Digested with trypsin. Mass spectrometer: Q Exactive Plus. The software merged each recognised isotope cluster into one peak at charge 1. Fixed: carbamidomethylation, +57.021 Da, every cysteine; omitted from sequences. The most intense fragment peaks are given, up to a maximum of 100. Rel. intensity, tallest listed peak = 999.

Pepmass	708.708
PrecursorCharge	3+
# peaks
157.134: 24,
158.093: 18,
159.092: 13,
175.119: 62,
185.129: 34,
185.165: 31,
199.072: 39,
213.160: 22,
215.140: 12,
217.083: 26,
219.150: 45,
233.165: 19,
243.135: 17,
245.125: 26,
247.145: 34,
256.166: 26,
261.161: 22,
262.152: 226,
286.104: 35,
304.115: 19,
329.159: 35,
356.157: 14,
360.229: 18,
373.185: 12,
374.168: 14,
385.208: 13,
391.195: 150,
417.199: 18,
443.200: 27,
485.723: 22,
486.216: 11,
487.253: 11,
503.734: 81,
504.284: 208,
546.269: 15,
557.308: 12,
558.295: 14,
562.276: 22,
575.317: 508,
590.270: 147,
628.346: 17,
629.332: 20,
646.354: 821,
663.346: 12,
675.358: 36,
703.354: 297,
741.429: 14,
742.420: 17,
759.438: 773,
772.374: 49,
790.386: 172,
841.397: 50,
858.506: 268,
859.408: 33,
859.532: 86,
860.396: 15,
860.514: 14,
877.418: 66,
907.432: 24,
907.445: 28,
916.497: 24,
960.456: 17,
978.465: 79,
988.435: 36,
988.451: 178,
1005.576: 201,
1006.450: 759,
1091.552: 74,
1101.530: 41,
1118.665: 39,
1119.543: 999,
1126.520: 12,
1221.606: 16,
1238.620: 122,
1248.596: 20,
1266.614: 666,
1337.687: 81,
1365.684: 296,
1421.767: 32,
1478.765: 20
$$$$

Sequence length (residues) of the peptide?
Number of residues: 19.

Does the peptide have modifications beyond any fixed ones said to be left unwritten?
No modification to report.

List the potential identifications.
1. RGDNFISSELFVLAALESR [99%]

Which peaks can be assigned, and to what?
175.119 → y1
262.152 → y2
391.195 → y3
504.284 → y4
575.317 → y5
646.354 → y6
759.438 → y7
858.506 → y8
1005.576 → y9
1118.665 → y10
1421.767 → y13
329.159 → b3
443.200 → b4
590.270 → b5
703.354 → b6
790.386 → b7
877.418 → b8
503.734 → b9²⁺
1119.543 → b10
1266.614 → b11
1365.684 → b12
1478.765 → b13
158.093 → y1-NH3
245.125 → y2-NH3
373.185 → y3-H2O
374.168 → y3-NH3
487.253 → y4-NH3
557.308 → y5-H2O
558.295 → y5-NH3
628.346 → y6-H2O
629.332 → y6-NH3
741.429 → y7-H2O
772.374 → b7-H2O
859.408 → b8-H2O
860.396 → b8-NH3
988.451 → b9-H2O
1101.530 → b10-H2O
1248.596 → b11-H2O
562.276 → a5
675.358 → a6
1091.552 → a10
1238.620 → a11
1337.687 → a12
157.134 → int LA-CO
185.129 → int LA
185.165 → int VL-CO
199.072 → int SE-H2O
213.160 → int VL
215.140 → int EL-CO
217.083 → int SE
219.150 → int FV-CO
233.165 → int FI-CO
243.135 → int EL
247.145 → int FV
256.166 → int LAA
261.161 → int FI
286.104 → int SSE-H2O
304.115 → int SSE
360.229 → int LFV
385.208 → int AALE
417.199 → int ISSE